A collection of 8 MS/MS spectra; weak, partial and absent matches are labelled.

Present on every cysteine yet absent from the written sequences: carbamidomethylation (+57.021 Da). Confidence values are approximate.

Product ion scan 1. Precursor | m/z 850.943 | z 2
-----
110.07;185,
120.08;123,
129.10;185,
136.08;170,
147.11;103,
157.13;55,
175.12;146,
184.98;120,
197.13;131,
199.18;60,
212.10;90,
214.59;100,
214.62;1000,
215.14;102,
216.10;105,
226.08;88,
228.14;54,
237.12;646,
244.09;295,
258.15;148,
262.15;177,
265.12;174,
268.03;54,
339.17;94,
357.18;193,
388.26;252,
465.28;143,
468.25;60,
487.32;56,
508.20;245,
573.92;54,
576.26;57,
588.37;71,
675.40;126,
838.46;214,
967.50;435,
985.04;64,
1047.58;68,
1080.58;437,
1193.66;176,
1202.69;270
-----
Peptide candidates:
- TYNELLEYSTVLQK - very high, 99%
Order not fixed by the main ion series: T1-Y2, N3-E4, L12-Q13
Assignments: y1-H2O at 129.10 | immonium Y at 136.08 | y1 at 147.11 | internal NE-CO at 216.10 | internal NE-H2O at 226.08 | a2 at 237.12 | internal NE at 244.09 | y2-NH3 at 258.15 | b2 at 265.12 | internal NEL-H2O at 339.17 | internal NEL at 357.18 | y3 at 388.26 | y4 at 487.32 | b4 at 508.20 | y5 at 588.37 | y6 at 675.40 | y7 at 838.46 | y8 at 967.50 | y9 at 1080.58 | y10 at 1193.66

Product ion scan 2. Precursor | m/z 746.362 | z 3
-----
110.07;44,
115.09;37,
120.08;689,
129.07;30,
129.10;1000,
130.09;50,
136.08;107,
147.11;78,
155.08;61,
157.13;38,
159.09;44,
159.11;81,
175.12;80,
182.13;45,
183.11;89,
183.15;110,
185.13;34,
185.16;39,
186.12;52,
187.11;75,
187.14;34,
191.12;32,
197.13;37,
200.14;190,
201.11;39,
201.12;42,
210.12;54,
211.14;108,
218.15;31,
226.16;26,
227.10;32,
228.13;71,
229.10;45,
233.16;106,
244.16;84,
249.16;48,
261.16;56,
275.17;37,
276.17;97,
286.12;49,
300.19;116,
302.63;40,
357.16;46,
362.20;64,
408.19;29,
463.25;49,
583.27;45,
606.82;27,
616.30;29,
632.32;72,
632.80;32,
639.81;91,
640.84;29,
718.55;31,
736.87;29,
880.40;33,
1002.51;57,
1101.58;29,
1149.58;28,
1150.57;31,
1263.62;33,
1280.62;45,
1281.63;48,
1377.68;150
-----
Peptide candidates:
- SVIYIPGMAPMSNEEIM[+15.9949]NPK - very low, 35%
- SVIYIPGMAPM[+15.9949]SNEEIMNPK - very low, 25%
- SVIYIPGM[+15.9949]APMSNEEIMNPK - very low, 25%
Localization is not certain.
Assignments, taking the likeliest candidate: y1-H2O at 129.10 | y1-NH3 at 130.09 | immonium Y at 136.08 | y1 at 147.11 | a2 at 159.11 | b2 at 187.11 | y2-H2O at 226.16 | y2 at 244.16 | b3 at 300.19 | b4 at 463.25

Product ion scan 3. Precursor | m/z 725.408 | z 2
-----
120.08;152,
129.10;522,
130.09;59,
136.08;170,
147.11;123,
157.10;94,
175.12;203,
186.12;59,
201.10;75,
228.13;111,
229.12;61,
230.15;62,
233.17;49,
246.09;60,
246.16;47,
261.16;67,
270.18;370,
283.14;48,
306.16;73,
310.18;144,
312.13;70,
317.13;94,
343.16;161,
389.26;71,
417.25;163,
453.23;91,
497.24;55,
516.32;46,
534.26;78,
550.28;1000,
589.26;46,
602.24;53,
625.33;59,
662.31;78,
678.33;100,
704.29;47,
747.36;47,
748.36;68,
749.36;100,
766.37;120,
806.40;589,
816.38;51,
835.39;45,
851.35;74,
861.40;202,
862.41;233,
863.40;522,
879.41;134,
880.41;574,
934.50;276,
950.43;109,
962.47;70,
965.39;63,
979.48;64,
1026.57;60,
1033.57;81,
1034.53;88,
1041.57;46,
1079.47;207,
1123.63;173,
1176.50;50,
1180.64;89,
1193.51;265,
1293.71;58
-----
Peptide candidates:
- GVLFVKPGQDVYK - very high, 99%
Order not fixed by the main ion series: G1-V2, P7-D10
Assignments: immonium F at 120.08 | a2 at 129.10 | y1-NH3 at 130.09 | immonium Y at 136.08 | y1 at 147.11 | b2 at 157.10 | b3 at 270.18 | internal PGQ at 283.14 | y2 at 310.18 | internal QDV at 343.16 | a4 at 389.26 | b4 at 417.25 | internal PGQDV at 497.24 | b5 at 516.32 | y7 at 806.40 | y8 at 934.50 | y9 at 1033.57 | b10 at 1041.57 | y10 at 1180.64 | y11 at 1293.71

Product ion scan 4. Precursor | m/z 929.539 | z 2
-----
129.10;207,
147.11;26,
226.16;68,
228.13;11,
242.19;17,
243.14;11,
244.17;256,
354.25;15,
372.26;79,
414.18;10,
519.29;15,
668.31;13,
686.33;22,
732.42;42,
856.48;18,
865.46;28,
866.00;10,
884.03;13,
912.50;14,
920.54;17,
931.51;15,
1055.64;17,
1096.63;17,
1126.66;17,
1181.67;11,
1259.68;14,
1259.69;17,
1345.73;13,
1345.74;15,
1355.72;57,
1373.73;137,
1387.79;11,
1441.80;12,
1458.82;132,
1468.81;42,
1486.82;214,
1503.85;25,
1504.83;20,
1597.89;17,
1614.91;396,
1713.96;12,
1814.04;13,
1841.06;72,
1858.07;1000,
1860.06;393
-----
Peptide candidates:
- LNKYGRPLLGCTIKPK - very high, 99%
Order not fixed by the main ion series: L1-N2, K3-Y4, G5-R6, P7-L9, G10-T12
Assignments: y1-H2O at 129.10 | y1 at 147.11 | y2-H2O at 226.16 | b2 at 228.13 | y2 at 244.17 | y3-H2O at 354.25 | y3 at 372.26 | b4 at 519.29 | b6 at 732.42 | b15(2+) at 856.48 | parent-H2O(2+) at 920.54 | b9 at 1055.64 | y10 at 1126.66 | a12 at 1345.74 | b12-H2O at 1355.72 | b12 at 1373.73 | a13 at 1458.82 | b13-H2O at 1468.81 | b13 at 1486.82 | b14-NH3 at 1597.89 | b14 at 1614.91 | parent at 1858.07

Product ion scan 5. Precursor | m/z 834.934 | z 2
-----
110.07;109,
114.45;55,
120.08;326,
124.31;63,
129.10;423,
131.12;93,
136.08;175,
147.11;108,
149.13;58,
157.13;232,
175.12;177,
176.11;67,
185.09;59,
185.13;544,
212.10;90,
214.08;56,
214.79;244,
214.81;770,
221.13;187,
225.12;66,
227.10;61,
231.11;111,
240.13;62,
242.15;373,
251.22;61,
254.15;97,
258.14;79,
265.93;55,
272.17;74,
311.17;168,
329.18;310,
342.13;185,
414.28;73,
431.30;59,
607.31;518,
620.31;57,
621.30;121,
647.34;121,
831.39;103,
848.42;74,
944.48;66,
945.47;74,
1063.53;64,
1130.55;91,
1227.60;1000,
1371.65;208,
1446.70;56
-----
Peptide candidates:
- IAIGSPGELSHPDTFK - very high, 99%
Order not fixed by the main ion series: I1-A2, G4-S5, G7-E8, S10-H11, P12-F15
Assignments: immonium H at 110.07 | immonium F at 120.08 | y1-H2O at 129.10 | y1 at 147.11 | a2 at 157.13 | internal SP at 185.09 | b2 at 185.13 | internal IGS-H2O at 240.13 | internal AIG at 242.15 | internal IGS at 258.14 | internal AIGS at 329.18 | y5 at 607.31 | internal PGELSH at 621.30 | y7 at 831.39 | y8 at 944.48 | y10 at 1130.55 | y11 at 1227.60 | y13 at 1371.65

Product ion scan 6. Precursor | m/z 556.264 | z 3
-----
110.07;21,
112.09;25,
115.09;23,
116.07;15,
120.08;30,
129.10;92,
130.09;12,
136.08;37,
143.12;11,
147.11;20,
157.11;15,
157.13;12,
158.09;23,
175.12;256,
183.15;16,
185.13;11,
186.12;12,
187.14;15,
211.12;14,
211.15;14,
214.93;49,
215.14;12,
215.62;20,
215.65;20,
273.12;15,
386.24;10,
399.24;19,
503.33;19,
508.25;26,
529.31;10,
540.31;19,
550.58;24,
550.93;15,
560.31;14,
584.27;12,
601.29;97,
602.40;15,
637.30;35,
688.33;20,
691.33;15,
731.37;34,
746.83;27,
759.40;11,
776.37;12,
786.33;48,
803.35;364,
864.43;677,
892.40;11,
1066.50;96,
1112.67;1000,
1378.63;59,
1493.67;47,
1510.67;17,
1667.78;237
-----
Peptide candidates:
- RLESDSDAREAFDR - very high, 99%
Order not fixed by the main ion series: L2-E3, S4-D5, A8-R9, A11-D13
Assignments: immonium R-NH3 at 112.09 | immonium F at 120.08 | y1-H2O at 157.11 | y1-NH3 at 158.09 | y1 at 175.12 | y2-NH3 at 273.12 | b3 at 399.24 | y4 at 508.25 | parent-NH3(3+) at 550.58 | b5-NH3 at 584.27 | b5 at 601.29 | y5 at 637.30 | b6 at 688.33 | b13(2+) at 746.83 | y6-NH3 at 776.37 | b7-NH3 at 786.33 | b7 at 803.35 | y7 at 864.43 | y9 at 1066.50 | y13-NH3 at 1493.67 | y13 at 1510.67

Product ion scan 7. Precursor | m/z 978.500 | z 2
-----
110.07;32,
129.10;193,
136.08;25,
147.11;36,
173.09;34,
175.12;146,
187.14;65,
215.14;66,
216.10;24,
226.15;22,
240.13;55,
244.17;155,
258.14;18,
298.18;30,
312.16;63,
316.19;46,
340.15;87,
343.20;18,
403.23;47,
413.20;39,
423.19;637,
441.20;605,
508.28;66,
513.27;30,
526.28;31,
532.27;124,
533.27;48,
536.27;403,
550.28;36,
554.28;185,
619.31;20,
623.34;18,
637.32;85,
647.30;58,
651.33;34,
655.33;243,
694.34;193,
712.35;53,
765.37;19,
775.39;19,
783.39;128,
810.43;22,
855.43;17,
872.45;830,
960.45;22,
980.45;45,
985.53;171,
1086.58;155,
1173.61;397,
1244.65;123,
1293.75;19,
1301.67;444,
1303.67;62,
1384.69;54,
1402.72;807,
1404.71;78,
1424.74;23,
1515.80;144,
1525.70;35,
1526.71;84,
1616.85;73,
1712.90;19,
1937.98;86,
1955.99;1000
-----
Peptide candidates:
- [-17.0265]-QDITITGASTLPKDEVER - very high, 99%
Order not fixed by the main ion series: Q1-I3, V16-E17
Assignments: y1 at 175.12 | internal IT-CO at 187.14 | internal IT at 215.14 | internal GAS at 216.10 | internal PK at 226.15 | internal TIT-H2O at 298.18 | a3 at 312.16 | internal TIT at 316.19 | b3 at 340.15 | internal ITGA at 343.20 | y3 at 403.23 | a4 at 413.20 | b4-H2O at 423.19 | b4 at 441.20 | a5 at 526.28 | y4 at 532.27 | b5-H2O at 536.27 | b5 at 554.28 | b6-H2O at 637.32 | y5 at 647.30 | y12(2+) at 651.33 | b6 at 655.33 | b7-H2O at 694.34 | b7 at 712.35 | y6 at 775.39 | b8 at 783.39 | y7-NH3 at 855.43 | y7 at 872.45 | y8 at 985.53 | y9 at 1086.58 | y10 at 1173.61 | y11 at 1244.65 | y12 at 1301.67 | y13-H2O at 1384.69 | y13 at 1402.72 | b14 at 1424.74 | y14 at 1515.80 | y15 at 1616.85 | y16-NH3 at 1712.90 | parent at 1955.99

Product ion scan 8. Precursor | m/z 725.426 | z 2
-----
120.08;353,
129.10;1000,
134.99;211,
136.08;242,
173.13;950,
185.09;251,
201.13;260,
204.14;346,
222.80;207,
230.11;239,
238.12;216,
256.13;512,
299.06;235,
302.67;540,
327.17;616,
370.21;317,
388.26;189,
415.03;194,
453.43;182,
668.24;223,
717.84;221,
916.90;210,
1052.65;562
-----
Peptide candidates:
- PSAAAGPVAVAVALAGK - high, 90%
Order not fixed by the main ion series: P1-S2, G6-A13, L14-A15, G16-K17
Assignments: y1-H2O at 129.10 | b2 at 185.09 | y2 at 204.14 | internal SAA at 230.11 | b3-H2O at 238.12 | b3 at 256.13 | b4 at 327.17 | y4 at 388.26 | y12 at 1052.65

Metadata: The analysed material came from Brachypodium distachyon. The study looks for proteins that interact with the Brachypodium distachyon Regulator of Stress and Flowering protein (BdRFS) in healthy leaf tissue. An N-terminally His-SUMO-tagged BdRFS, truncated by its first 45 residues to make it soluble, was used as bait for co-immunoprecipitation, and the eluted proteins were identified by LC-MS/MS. Digestion: trypsin. Recorded on Q Exactive HF. Note that fragments of known charge are reported as if singly charged.